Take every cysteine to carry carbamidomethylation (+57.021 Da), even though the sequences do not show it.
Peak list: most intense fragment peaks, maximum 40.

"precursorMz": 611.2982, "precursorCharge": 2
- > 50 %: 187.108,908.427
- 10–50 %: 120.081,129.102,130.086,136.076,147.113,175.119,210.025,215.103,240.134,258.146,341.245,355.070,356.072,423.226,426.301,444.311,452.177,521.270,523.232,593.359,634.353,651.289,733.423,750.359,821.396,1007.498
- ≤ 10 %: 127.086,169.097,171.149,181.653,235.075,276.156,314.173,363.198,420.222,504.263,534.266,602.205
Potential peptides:
* DVVSAVQCTSR [0.99]
Modified residues: only the fixed ones
Formula: C48H84N16O19S
Calculated monoisotopic mass: 1220.5819 Da
Intensity explained: 54%
Source protein: Ribonuclease VapC29 (vapC29, P9WF79)
Protein positions: 61-71
Species: Mycobacterium tuberculosis
Neutral mass: 1220.582 Da
What each peak is: 175.119 y1, 187.108 a2, 215.103 b2, 240.134 internal VSA-H2O, 258.146 internal VSA, 314.173 b3, 363.198 y3, 523.232 y4, 651.289 y5, 750.359 y6, 821.396 y7, 908.427 y8, 1007.498 y9

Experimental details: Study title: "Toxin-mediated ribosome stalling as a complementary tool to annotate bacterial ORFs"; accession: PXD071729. Derived from Mycobacterium tuberculosis H37Rv. The digest was prepared with trypsin. Note that the instrument was Orbitrap Eclipse.